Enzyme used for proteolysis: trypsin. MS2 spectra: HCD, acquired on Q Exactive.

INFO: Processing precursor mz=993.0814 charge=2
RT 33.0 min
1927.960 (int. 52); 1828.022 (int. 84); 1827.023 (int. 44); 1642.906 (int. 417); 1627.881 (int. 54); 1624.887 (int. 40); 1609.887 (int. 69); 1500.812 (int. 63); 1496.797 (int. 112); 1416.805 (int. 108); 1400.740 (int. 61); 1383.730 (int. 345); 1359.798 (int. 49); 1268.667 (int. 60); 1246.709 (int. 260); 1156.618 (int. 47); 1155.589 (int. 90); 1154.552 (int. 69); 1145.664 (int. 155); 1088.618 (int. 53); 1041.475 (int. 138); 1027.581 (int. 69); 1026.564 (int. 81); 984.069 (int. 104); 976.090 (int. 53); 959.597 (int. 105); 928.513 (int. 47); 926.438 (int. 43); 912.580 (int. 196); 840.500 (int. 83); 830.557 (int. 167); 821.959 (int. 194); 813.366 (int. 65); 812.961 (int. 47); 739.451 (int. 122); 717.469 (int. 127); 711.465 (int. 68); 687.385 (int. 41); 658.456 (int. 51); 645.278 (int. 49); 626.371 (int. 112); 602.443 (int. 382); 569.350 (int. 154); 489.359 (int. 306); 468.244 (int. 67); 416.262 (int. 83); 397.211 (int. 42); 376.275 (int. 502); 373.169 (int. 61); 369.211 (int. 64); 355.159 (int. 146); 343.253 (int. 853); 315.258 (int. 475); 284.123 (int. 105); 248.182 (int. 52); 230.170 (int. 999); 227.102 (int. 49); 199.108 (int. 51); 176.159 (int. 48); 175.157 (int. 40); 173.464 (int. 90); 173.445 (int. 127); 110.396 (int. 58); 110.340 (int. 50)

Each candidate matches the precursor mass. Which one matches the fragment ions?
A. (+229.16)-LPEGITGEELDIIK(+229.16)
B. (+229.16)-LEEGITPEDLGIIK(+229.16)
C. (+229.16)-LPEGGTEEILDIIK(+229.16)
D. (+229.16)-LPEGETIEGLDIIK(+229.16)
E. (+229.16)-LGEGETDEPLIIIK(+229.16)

A. Matching b and y ions: 21 for A, 9 for B, 16 for C, 16 for D and 9 for E.

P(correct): 99%
Ion assignments:
m/z 230.170: cleaved tag
m/z 343.253: b1+
m/z 376.275: y1+
m/z 315.258: a1+
m/z 1642.906: y13+
m/z 602.443: y3+
m/z 1383.730: b11+
m/z 489.359: y2+
m/z 1246.709: y9+
m/z 821.959: y13++
m/z 830.557: y5+
m/z 1145.664: y8+
m/z 569.350: b3+
m/z 717.469: y4+
m/z 739.451: b5+
m/z 1496.797: b12+
m/z 626.371: b4+
m/z 1416.805: y11+
m/z 284.123: internal PEG
m/z 959.597: y6+
m/z 984.069: parent-H2O++
m/z 840.500: b6+
m/z 1026.564: b8+
m/z 1609.887: b13+
m/z 199.108: internal PE-CO
m/z 227.102: internal PE
m/z 1359.798: y10+
m/z 812.961: y13-H2O++
m/z 397.211: internal PEGI
m/z 1624.887: y13-H2O+